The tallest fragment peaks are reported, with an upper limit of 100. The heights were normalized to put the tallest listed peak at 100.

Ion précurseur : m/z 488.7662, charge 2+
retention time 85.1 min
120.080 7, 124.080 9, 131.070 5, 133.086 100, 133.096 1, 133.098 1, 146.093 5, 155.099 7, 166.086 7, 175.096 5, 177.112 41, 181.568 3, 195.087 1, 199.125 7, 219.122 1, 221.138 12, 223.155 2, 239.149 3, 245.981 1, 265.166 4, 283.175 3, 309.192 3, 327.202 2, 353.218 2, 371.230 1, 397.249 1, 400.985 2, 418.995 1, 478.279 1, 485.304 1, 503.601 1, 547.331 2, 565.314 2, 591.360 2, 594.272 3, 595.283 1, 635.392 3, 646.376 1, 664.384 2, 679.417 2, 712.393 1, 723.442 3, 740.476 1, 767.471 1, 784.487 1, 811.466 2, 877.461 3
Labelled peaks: 166.086: y1 | 594.272: y5 | 877.461: y8 | 664.384: b7 | 646.376: b7-H2O | 120.080: imm. F
Best match: VGLIHGSFF
Confidence: 55%
Next best: none in contention
Neutral mass: 975.518 Da

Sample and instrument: In terms of species, the sample is from Homo sapiens. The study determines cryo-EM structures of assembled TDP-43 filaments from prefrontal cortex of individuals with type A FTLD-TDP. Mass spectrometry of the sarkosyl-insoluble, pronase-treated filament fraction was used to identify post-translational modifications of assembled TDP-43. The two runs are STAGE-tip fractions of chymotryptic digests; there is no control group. Digestion of the proteins employed chymotrypsin. Tandem mass spectra were obtained on Orbitrap Eclipse by means of HCD fragmentation.